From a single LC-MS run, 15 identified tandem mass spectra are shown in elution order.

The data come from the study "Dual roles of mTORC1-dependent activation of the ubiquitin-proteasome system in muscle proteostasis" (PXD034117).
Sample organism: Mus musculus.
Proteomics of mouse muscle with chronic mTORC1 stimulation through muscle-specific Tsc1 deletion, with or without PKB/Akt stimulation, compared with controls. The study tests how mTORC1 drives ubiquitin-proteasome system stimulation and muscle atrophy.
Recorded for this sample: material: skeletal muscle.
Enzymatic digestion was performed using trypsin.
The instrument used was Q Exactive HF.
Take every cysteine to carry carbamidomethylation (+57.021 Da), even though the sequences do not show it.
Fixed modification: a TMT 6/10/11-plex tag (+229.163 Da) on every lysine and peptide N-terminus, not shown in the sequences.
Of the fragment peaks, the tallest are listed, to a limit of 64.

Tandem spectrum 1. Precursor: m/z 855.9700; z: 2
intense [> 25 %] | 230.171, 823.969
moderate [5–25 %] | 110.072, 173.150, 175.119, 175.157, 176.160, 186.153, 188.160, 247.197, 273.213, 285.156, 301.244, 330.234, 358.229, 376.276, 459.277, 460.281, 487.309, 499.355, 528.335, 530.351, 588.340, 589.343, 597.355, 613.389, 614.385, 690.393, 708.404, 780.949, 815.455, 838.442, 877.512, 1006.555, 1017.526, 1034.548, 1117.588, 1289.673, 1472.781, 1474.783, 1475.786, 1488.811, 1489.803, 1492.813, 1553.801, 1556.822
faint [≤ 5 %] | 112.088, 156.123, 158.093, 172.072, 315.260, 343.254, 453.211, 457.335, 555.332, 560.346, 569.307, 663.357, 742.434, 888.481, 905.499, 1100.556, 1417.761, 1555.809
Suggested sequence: IRDQYEM(ox)PGK
Reliability: 99%
Assignments:
ion	m/z
y1	376.28
y3	530.35
b1	343.25
b2	499.36
b3	614.39
b4	742.43
b5	905.50
b6	1034.55
y4-CH4SO	613.39
b3-NH3	597.36
b5-NH3	888.48
b6-NH3	1017.53
b7-CH4SO	1117.59
a1	315.26
a5	877.51
a6	1006.56
precursor-CH4SO^2+	823.97
immonium R-NH3	112.09
whole tag	230.17

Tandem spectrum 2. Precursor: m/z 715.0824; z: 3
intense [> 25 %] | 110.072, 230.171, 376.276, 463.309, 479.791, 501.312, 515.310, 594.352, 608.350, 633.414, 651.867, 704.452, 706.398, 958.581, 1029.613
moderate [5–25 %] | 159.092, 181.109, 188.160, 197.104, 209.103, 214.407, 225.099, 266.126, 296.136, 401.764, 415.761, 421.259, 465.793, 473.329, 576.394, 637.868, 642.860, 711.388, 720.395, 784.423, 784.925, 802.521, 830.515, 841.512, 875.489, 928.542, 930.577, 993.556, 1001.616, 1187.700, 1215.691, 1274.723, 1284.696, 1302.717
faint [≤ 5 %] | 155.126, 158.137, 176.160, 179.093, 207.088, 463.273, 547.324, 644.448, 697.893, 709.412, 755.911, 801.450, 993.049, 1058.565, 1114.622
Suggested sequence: GKGEQAWSHAGISK
Reliability: 99%
Assignments:
ion	m/z
y1	376.28
y2	463.31
y3	576.39
y4	633.41
y5	704.45
y6	841.51
y6^2+	421.26
y7	928.54
y8	1114.62
b2	644.45
b4	830.52
b4^2+	415.76
b5	958.58
b5^2+	479.79
b6	1029.61
b6^2+	515.31
b7	1215.69
b7^2+	608.35
b8	1302.72
b8^2+	651.87
b9^2+	720.40
b10^2+	755.91
b11^2+	784.42
b8-H2O^2+	642.86
b9-H2O^2+	711.39
a4	802.52
a5	930.58
a6	1001.62
a7	1187.70
a8	1274.72
int HA-CO	181.11
int SH-CO	197.10
int SH-H2O	207.09
int HA	209.10
int SH	225.10
int HAG	266.13
int SHA	296.14
immonium H	110.07
immonium W	159.09
whole tag	230.17
b11^2+ M+1	784.93

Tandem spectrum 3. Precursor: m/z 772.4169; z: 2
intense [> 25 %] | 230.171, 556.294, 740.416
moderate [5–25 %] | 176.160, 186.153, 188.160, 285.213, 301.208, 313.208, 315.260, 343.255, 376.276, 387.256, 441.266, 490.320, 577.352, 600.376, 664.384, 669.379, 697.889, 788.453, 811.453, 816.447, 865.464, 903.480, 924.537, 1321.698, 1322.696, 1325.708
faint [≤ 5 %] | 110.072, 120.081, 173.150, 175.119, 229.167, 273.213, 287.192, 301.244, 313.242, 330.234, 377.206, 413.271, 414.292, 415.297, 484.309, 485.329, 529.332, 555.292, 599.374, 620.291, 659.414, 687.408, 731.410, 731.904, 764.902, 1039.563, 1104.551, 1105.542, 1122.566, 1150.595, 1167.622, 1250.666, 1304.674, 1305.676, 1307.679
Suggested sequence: M(ox)QDLFSSNK
Reliability: 99%
Assignments:
ion	m/z
y1	376.28
y2	490.32
y3	577.35
y4	664.38
y5	811.45
y6	924.54
y7	1039.56
y8	1167.62
b1	377.21
b3	620.29
y8-NH3	1150.60
b2-CH4SO	441.27
b3-CH4SO	556.29
b4-CH4SO	669.38
b5-CH4SO	816.45
b6-CH4SO	903.48
b8-CH4SO	1104.55
precursor-CH4SO^2+	740.42
immonium F	120.08
whole tag	230.17

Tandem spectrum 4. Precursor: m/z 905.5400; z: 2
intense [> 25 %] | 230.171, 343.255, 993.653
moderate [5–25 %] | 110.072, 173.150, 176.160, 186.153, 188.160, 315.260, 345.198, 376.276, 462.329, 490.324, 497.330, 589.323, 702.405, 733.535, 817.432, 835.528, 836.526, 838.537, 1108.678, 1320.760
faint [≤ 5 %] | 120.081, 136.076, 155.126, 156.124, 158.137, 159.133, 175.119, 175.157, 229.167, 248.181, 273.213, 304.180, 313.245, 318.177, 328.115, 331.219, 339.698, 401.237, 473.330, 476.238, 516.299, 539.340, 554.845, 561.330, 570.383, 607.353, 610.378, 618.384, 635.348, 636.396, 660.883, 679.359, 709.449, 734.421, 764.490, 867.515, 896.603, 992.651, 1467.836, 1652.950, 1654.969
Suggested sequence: LFPDDPYKK
Reliability: 99%
Assignments:
ion	m/z
y1	376.28
y2	733.54
y3	896.60
y4	993.65
y4^2+	497.33
y5	1108.68
y5^2+	554.85
y7	1320.76
y7^2+	660.88
y8	1467.84
y8^2+	734.42
b1	343.26
b2	490.32
b4	702.41
b5	817.43
a1	315.26
a2	462.33
int PDD	328.12
int PYK	618.38
immonium F	120.08
immonium Y	136.08
whole tag	230.17

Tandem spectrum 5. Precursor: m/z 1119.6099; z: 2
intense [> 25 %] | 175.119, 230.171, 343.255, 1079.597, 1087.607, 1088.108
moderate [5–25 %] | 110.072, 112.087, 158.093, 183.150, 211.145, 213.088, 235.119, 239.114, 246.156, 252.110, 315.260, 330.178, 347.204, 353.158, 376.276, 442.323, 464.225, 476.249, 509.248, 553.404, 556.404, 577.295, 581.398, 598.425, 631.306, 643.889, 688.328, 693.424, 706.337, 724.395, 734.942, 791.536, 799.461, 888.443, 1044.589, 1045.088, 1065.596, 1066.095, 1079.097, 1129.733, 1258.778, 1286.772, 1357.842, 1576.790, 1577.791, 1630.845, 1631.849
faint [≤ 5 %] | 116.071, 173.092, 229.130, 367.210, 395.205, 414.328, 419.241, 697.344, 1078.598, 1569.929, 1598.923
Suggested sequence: LVRPLYSVEVM(ox)ETETAR
Reliability: 99%
Assignments:
ion	m/z
y1	175.12
y2	246.16
y3	347.20
y4	476.25
y5	577.30
y6	706.34
b1	343.26
b2	442.32
b3	598.43
b9	1286.77
b9^2+	643.89
b10^2+	693.42
y1-NH3	158.09
y2-NH3	229.13
y3-NH3	330.18
y6-H2O	688.33
y8-CH4SO	888.44
y14-CH4SO	1576.79
b3-NH3	581.40
b5-NH3	791.54
a1	315.26
a2	414.33
a9	1258.78
precursor-CH4SO^2+	1087.61
immonium R-NH3	112.09
whole tag	230.17
precursor-CH4SO^2+ M+1	1088.11
y14-CH4SO M+1	1577.79

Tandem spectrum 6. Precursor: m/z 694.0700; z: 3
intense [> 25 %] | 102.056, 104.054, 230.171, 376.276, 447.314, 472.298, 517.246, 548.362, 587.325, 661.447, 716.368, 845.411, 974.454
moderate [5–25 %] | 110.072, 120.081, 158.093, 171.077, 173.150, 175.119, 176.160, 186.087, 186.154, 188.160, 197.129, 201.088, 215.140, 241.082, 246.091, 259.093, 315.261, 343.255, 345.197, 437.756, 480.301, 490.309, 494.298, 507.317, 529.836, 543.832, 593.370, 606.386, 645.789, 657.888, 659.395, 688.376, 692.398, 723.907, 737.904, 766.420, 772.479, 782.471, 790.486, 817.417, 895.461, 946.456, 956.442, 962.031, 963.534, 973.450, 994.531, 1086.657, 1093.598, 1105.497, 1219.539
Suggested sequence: DGDKLVVECVMK
Reliability: 90%
Assignments:
ion	m/z
y1	376.28
y2	507.32
y3	606.39
y4	766.42
y5	895.46
y6	994.53
y7	1093.60
y9^2+	782.47
b1	345.20
b3	517.25
b4^2+	437.76
b5^2+	494.30
b6	1086.66
b6^2+	543.83
b7^2+	593.37
b8^2+	657.89
b9^2+	737.90
immonium E	102.06
immonium M	104.05
whole tag	230.17
Likely also present: LEDEEEMNAELTAK, 3+, precursor 694.02. Ions: y2 447.31, b2 472.30, y3 548.36, b3 587.33, y4 661.45, b4 716.37, y5 790.49, b5 845.41, b6 974.45, b7 1105.50, b8 1219.54

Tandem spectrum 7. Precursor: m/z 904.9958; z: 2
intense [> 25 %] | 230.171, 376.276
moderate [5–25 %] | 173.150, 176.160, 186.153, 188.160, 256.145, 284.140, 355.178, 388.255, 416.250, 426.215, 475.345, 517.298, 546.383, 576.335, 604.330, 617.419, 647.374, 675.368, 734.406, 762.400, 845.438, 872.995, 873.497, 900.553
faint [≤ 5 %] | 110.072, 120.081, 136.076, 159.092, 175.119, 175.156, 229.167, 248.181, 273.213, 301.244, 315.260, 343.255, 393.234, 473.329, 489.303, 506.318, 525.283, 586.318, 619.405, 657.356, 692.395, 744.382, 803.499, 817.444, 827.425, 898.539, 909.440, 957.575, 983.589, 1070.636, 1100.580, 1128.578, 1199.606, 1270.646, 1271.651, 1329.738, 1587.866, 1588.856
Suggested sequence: WTSASM(ox)PWAAVK
Reliability: 99%
Assignments:
ion	m/z
y1	376.28
y2	475.35
y3	546.38
y4	617.42
y5	803.50
y6	900.55
b1	416.25
b2	517.30
b3	604.33
b4	675.37
b5	762.40
b6	909.44
y7-CH4SO	983.59
y11-CH4SO	1329.74
b3-H2O	586.32
b4-H2O	657.36
b5-H2O	744.38
b6-CH4SO	845.44
b8-CH4SO	1128.58
b9-CH4SO	1199.61
b10-CH4SO	1270.65
a1	388.26
a2	489.30
a3	576.34
a4	647.37
a5	734.41
precursor-CH4SO^2+	873.00
int PW-CO	256.15
int PW	284.14
int PWA	355.18
int PWAA	426.22
int PWAAV	525.28
immonium W	159.09
whole tag	230.17
precursor-CH4SO^2+ M+1	873.50
b10-CH4SO M+1	1271.65

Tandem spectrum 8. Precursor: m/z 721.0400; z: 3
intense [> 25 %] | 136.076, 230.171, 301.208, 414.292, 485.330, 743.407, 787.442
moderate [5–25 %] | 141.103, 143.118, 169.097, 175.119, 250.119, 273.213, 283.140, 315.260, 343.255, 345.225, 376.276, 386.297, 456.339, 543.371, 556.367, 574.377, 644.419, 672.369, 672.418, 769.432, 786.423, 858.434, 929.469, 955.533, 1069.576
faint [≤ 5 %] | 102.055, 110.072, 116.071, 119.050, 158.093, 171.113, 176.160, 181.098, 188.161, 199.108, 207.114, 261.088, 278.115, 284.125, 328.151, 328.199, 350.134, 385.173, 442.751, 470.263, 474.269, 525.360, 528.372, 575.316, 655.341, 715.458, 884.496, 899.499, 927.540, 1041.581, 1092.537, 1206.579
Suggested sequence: LLSEDPANYADAPTEGIR
Reliability: 99%
Assignments:
ion	m/z
y1	175.12
y3	345.23
y4	474.27
y5	575.32
y6	672.37
y7	743.41
y8	858.43
y9	929.47
y10	1092.54
y11	1206.58
b1	343.26
b2	456.34
b3	543.37
b4	672.42
b5	787.44
b6	884.50
b7	955.53
b8	1069.58
y1-NH3	158.09
y3-NH3	328.20
y6-NH3	655.34
b3-H2O	525.36
b5-H2O	769.43
a1	315.26
a4	644.42
a7	927.54
a8	1041.58
int PA-CO	141.10
int GI-CO	143.12
int PA	169.10
int GI	171.11
int PT-H2O	181.10
int PT	199.11
int NY-CO	250.12
int NY	278.12
int PAN	283.14
int DPA	284.13
int PTE	328.15
int YAD	350.13
int DAPT	385.17
immonium E	102.06
immonium Y	136.08
whole tag	230.17

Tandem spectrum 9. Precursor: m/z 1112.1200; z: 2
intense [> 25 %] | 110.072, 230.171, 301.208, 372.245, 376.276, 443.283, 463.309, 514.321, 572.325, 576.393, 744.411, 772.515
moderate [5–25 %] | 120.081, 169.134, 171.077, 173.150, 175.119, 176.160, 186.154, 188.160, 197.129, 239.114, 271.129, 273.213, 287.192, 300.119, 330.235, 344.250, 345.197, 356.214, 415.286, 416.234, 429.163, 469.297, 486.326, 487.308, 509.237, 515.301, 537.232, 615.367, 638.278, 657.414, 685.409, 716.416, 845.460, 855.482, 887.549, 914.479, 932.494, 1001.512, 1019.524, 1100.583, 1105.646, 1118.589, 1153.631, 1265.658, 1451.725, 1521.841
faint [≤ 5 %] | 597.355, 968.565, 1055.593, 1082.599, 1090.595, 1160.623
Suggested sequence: AAAATETSSVFADPVISK
Reliability: 99%
Assignments:
ion	m/z
y1	376.28
y2	463.31
y3	576.39
y5	772.52
y6	887.55
y8	1105.65
b1	301.21
b2	372.25
b3	443.28
b4	514.32
b5	615.37
b6	744.41
b7	845.46
b8	932.49
b9	1019.52
b10	1118.59
b11	1265.66
b13	1451.73
b5-H2O	597.36
b8-H2O	914.48
b9-H2O	1001.51
b10-H2O	1100.58
a1	273.21
a2	344.25
a3	415.29
a4	486.33
a6	716.42
a10	1090.60
int PV-CO	169.13
int PV	197.13
immonium F	120.08
whole tag	230.17

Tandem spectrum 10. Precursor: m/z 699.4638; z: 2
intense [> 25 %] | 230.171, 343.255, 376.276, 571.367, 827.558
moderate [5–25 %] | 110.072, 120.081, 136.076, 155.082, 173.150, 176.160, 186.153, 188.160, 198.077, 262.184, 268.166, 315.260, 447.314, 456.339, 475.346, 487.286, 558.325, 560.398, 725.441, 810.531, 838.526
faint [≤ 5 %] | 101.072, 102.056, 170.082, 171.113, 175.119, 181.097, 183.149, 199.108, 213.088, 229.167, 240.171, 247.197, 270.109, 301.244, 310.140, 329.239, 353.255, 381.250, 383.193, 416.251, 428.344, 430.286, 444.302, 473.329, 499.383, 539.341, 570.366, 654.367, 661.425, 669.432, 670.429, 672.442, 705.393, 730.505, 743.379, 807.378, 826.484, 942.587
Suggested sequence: LLDPGIIAK
Reliability: 99%
Assignments:
ion	m/z
y1	376.28
y2	447.31
y3	560.40
y5	730.51
y6	827.56
y7	942.59
b1	343.26
b2	456.34
b3	571.37
b5	725.44
b6	838.53
y2-NH3	430.29
y6-NH3	810.53
a1	315.26
a2	428.34
int PG	155.08
int GI	171.11
int DP	213.09
int PGI	268.17
int DPG	270.11
int PGII	381.25
int LDPG	383.19
whole tag	230.17

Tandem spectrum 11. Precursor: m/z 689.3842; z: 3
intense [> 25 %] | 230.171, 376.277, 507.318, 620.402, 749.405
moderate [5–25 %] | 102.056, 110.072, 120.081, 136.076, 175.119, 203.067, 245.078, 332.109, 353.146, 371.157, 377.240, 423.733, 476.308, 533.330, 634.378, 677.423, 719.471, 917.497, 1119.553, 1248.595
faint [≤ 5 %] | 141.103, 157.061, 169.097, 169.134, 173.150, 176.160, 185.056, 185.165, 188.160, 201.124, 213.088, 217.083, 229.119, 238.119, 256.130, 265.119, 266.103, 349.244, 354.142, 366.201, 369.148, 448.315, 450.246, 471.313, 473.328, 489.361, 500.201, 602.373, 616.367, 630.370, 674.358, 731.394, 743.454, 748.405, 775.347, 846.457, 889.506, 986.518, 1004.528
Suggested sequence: FVGTDPASDEVVLMK
Reliability: 99%
Assignments:
ion	m/z
y1	376.28
y2	507.32
y3	620.40
y4	719.47
b1	377.24
b2	476.31
b3	533.33
b4	634.38
b5	749.41
b6	846.46
b7	917.50
b8	1004.53
b9	1119.55
b10	1248.60
b4-H2O	616.37
b5-H2O	731.39
b8-H2O	986.52
a1	349.24
a2	448.32
a7	889.51
int PA-CO	141.10
int PA	169.10
int SD-H2O	185.06
int EV-CO	201.12
int SD	203.07
int DP	213.09
int TD	217.08
int EV	229.12
int PAS-H2O	238.12
int DE	245.08
int PAS	256.13
int SDE	332.11
int GTDP	371.16
int PASDE	500.20
immonium E	102.06
immonium F	120.08
whole tag	230.17

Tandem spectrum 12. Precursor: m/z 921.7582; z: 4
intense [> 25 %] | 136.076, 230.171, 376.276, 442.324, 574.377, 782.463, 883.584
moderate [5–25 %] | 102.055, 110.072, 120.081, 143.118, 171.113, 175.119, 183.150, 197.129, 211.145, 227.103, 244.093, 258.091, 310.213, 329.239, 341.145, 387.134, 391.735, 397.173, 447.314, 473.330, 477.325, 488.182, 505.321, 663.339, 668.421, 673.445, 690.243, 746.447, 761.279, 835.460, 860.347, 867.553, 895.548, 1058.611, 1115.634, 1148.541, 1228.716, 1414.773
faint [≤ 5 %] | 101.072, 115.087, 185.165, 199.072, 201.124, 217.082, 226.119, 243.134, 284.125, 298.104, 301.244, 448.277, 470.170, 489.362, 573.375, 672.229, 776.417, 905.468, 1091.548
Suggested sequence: VLPENIYGIGEPCETSDAVLVSEVPLVPTK
Reliability: 90%
Assignments:
ion	m/z
y1	376.28
y2	477.33
y3	574.38
y4	673.45
y6	883.58
b1	329.24
b2	442.32
b4	668.42
b5	782.46
b6	895.55
b7	1058.61
b8	1115.63
b9	1228.72
b11	1414.77
a1	301.24
a6	867.55
int GI-CO	143.12
int GI	171.11
int LP-CO	183.15
int VP	197.13
int SE-H2O	199.07
int LP	211.15
int SE	217.08
int PE	227.10
int EN	244.09
int PC	258.09
int GEP	284.13
int VPL	310.21
int PEN	341.15
int EPC	387.13
int PCET	488.18
int PCETSD	690.24
immonium E	102.06
immonium Y	136.08
whole tag	230.17

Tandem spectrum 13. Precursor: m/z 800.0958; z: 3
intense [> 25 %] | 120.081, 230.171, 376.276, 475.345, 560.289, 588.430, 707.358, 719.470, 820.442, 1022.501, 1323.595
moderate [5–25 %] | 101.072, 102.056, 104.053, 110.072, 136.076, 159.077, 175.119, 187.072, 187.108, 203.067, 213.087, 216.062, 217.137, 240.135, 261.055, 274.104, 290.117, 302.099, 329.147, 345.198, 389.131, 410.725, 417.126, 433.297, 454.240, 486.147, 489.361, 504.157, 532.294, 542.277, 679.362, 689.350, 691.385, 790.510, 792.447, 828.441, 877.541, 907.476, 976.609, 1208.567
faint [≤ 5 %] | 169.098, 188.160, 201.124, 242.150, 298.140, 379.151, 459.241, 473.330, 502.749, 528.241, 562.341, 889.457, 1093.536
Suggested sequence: DGGTFISDADDVVSAMIVK
Reliability: 99%
Assignments:
ion	m/z
y1	376.28
y2	475.35
y3	588.43
y4	719.47
y5	790.51
y6	877.54
y7	976.61
b1	345.20
b3	459.24
b4	560.29
b5	707.36
b6	820.44
b7	907.48
b8	1022.50
b9	1093.54
b10	1208.57
b11	1323.60
b4-H2O	542.28
b5-H2O	689.35
b7-H2O	889.46
a4	532.29
a5	679.36
a6	792.45
int GT	159.08
int VS-H2O	169.10
int DA	187.07
int VS	187.11
int IS	201.12
int SD	203.07
int SDA	274.10
int SAM	290.12
int DAD	302.10
int SDAD	389.13
int DADD	417.13
immonium M	104.05
immonium F	120.08
whole tag	230.17

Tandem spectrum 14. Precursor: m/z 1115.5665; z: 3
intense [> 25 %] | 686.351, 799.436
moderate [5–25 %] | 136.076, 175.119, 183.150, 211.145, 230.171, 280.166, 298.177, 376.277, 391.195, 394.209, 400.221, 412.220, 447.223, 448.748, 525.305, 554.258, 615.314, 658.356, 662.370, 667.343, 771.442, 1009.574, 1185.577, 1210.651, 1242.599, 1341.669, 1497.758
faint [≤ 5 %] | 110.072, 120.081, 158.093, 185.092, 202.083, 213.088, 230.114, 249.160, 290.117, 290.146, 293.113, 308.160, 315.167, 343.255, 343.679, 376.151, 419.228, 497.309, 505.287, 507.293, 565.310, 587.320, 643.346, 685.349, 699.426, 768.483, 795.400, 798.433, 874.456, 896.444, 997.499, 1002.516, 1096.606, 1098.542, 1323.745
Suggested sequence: GCPAALPLSNLYETMGVVGSTTTQLYTDR
Reliability: 99%
Assignments:
ion	m/z
y1	175.12
y2	290.15
y3	391.20
y4	554.26
y5	667.34
y6	795.40
y7	896.44
y8	997.50
y9	1098.54
y10	1185.58
y11	1242.60
y12	1341.67
y14	1497.76
b2	447.22
b4	615.31
b5	686.35
b6	799.44
b8	1009.57
b9	1096.61
b10	1210.65
b11	1323.75
y1-NH3	158.09
a2	419.23
a4	587.32
a5	658.36
a6	771.44
int LP-CO	183.15
int SN	202.08
int LP	211.15
int TQ	230.11
int PLS-H2O	280.17
int TMG	290.12
int YE	293.11
int PLS	298.18
int LSN	315.17
int PLSN	412.22
int PLSNL	525.31
immonium Y	136.08
whole tag	230.17

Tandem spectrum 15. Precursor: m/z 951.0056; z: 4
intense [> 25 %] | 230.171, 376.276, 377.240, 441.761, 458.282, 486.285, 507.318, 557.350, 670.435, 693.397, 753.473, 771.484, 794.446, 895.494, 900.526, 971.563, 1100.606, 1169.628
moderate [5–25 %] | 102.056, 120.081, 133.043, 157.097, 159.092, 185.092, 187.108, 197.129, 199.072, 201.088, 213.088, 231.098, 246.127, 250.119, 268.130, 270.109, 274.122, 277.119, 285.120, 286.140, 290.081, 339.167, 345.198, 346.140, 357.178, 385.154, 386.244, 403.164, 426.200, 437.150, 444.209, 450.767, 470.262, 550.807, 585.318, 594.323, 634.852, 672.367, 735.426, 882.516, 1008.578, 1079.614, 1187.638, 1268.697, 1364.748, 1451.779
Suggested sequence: DIVLTEAESVGSSAIFECLVSPSTAITTWMK
Reliability: 99%
Assignments:
ion	m/z
y1	376.28
y2	507.32
y3	693.40
y4	794.45
y5	895.49
y6	1008.58
y7	1079.61
y10	1364.75
y11	1451.78
b1	345.20
b2	458.28
b3	557.35
b4	670.44
b5	771.48
b6	900.53
b7	971.56
b8	1100.61
b9	1187.64
b5-H2O	753.47
b6-H2O	882.52
b9-H2O	1169.63
b10-H2O	1268.70
int VG	157.10
int SP	185.09
int SV	187.11
int EA	201.09
int TE-H2O	213.09
int TE	231.10
int CL-CO	246.13
int PST-H2O	268.13
int CL	274.12
int FE	277.12
int PST	286.14
int EC	290.08
int PSTA	357.18
int ECL-H2O	385.15
int ECL	403.16
int FEC	437.15
int PSTAI	470.26
immonium E	102.06
immonium F	120.08
immonium C(cam)	133.04
immonium W	159.09
whole tag	230.17